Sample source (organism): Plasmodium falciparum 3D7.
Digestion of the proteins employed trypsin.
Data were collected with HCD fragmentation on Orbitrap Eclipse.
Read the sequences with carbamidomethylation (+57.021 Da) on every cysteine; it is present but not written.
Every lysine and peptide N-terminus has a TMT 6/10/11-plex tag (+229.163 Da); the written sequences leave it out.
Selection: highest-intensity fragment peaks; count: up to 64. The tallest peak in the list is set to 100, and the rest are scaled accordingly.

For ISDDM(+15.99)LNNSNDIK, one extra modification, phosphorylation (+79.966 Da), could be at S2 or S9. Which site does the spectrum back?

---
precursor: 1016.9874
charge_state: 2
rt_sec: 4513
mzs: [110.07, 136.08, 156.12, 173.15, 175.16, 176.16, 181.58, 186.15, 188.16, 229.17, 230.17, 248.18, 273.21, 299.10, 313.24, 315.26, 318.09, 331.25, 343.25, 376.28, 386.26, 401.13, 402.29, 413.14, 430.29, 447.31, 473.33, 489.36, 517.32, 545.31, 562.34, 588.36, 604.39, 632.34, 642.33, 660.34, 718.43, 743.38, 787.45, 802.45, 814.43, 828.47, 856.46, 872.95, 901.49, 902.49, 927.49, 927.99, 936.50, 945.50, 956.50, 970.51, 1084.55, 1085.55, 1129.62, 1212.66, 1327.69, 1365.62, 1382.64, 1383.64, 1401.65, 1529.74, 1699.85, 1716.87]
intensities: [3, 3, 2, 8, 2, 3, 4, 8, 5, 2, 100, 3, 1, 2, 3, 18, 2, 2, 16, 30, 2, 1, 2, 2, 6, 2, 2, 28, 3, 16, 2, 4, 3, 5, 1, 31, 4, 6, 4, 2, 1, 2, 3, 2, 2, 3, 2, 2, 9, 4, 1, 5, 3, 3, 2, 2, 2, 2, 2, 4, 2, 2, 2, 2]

The peptide is ISDDM(+15.99)LNNS(+79.97)NDIK, with the modification on S9. Compatible with b2 at 430.29, b3 at 545.31 and b4 at 660.34: S9. Not compatible: S2.

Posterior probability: 99%
Assigned peaks: tag ion = 230.17, a1 = 315.26, SDD internal = 318.09, b1 = 343.25, y1 = 376.28, a2 = 402.29, b2 = 430.29, y2 = 489.36, a3 = 517.32, b3 = 545.31, y3 = 604.39, a4 = 632.34, b4-18 = 642.33, b4 = 660.34, y4 = 718.43, b5-64 = 743.38, y5-98 = 787.45, b6-64 = 856.46, y6-98 = 901.49, y6-98 13C = 902.49, b7-64 = 970.51, b8-64 = 1084.55, b8-64 13C = 1085.55